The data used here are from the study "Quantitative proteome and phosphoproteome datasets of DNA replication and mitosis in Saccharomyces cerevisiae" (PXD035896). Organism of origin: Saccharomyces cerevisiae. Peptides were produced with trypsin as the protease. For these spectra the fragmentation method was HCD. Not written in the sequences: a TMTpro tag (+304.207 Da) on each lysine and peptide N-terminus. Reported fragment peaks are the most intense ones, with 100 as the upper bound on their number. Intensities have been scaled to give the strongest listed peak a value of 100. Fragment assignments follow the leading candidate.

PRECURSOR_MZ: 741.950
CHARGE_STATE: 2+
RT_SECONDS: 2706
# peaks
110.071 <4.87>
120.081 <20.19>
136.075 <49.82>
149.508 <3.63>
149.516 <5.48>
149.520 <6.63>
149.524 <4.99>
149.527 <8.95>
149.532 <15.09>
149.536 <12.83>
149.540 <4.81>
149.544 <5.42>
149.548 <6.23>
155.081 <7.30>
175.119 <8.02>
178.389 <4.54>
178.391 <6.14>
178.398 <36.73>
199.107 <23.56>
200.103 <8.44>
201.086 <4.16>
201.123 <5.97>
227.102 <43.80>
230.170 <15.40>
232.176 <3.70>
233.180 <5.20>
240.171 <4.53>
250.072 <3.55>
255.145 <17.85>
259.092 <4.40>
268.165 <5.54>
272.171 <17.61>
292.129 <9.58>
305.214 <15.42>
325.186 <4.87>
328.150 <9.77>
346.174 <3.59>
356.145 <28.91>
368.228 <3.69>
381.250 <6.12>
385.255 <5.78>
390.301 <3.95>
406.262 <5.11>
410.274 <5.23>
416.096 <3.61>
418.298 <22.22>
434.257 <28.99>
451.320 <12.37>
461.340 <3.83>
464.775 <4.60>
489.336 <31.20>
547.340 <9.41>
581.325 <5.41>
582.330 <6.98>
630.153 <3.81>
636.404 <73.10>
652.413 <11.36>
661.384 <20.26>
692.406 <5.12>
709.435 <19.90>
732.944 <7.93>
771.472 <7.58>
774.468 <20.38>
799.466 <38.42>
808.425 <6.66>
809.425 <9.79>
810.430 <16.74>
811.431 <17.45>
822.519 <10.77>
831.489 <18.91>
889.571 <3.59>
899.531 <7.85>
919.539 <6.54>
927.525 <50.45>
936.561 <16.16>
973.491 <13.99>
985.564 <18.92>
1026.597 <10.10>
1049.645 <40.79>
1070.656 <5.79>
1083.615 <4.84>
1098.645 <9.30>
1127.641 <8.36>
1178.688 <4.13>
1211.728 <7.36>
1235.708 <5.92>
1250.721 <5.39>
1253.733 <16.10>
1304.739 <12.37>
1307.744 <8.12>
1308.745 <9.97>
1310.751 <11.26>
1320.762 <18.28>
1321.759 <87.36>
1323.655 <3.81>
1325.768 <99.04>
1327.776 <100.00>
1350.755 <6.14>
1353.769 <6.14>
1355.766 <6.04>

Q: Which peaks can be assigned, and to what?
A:
ion	m/z
y1	175.119
y2	272.171
y3	385.255
y6	652.413
y7	709.435
y8	822.519
y9	936.561
y10	1049.645
b1	434.257
b2	547.340
b3	661.384
b4	774.468
b5	831.489
b7	985.564
b8	1098.645
b9	1211.728
y2-NH3	255.145
y3-NH3	368.228
y7-NH3	692.406
y9-NH3	919.539
a1	406.262
a8	1070.656
parent-H2O 2+	732.944
internal-LGP	268.165
internal-LGPG	325.186
internal-PGIL	381.250
tag ion	305.214

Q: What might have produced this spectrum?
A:
  EINLGPGILPR [0.99]